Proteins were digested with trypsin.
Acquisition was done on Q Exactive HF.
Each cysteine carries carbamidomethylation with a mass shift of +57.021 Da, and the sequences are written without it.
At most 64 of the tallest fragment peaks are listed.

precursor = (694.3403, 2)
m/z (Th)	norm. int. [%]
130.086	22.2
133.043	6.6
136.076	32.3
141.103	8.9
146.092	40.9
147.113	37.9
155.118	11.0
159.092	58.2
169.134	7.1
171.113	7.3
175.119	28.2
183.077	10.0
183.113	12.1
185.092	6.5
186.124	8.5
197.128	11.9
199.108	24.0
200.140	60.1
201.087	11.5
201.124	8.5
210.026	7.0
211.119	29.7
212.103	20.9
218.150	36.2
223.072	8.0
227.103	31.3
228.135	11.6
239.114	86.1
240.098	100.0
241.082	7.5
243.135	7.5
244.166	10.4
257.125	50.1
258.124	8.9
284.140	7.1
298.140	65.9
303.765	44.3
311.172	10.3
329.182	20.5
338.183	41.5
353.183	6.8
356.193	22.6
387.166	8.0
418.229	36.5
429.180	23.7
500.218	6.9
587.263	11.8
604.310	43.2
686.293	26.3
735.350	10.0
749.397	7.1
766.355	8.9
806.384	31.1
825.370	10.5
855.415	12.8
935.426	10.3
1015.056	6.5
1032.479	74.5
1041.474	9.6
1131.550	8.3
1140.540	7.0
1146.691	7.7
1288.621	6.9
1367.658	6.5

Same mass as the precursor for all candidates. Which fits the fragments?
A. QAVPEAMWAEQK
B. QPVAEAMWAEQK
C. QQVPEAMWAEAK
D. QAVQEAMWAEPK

Answer: C
Matched b and y ion counts: 1 for A, 1 for B, 12 for C and 2 for D.

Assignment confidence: 99%
Peak assignments:
y1 147.113
y2 218.150
y4 418.229
y5 604.310
y6 735.350
y7 806.384
y8 935.426
y9 1032.479
y10 1131.550
b2 257.125
b3 356.193
b9 1041.474
y1-NH3 130.086
y2-H2O 200.140
y2-NH3 201.124
y3-H2O 329.182
b2-H2O 239.114
b2-NH3 240.098
b3-H2O 338.183
b7-H2O 766.355
VP-CO internal 169.134
EA-H2O internal 183.077
VP internal 197.128
PE-CO internal 199.108
EA internal 201.087
PE internal 227.103
QV internal 228.135
WA internal 258.124
PEA internal 298.140
WAE internal 387.166
PEAM internal 429.180
PEAMWA internal 686.293
immonium W 159.092